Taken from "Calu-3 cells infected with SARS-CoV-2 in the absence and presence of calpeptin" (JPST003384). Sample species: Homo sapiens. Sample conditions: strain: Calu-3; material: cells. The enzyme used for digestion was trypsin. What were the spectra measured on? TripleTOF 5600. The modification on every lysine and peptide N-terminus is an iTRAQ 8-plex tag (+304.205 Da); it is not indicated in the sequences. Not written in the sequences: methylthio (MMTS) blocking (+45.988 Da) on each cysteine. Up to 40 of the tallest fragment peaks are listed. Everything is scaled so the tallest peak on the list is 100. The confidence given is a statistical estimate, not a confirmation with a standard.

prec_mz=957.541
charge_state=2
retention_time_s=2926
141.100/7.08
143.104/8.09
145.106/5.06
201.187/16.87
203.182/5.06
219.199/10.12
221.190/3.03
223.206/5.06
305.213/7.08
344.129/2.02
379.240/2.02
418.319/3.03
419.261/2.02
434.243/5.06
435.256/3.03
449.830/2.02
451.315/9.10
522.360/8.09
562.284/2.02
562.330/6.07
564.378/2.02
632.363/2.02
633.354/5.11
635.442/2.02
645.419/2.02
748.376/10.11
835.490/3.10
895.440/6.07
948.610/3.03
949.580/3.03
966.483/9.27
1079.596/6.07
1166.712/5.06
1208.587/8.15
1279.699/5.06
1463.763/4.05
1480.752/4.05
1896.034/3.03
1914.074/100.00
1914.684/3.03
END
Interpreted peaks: 451.315 -> y1 +K | 522.360 -> y2 +A | 635.442 -> y3 +L | 948.610 -> y6 +LEA | 1166.712 -> y8 +FA | 633.354 -> b3 +EQA | 748.376 -> b4 +D | 895.440 -> b5 +F | 966.483 -> b6 +A | 1208.587 -> b8 +LE | 1463.763 -> b11 +ALA | 632.363 -> y9-H2O 2+ | 1914.074 -> p | 305.213 -> tag ion
Peptide call: EQADFALEALAK
P(correct): 50%
Could also be: EQADFAIEALAK (50%)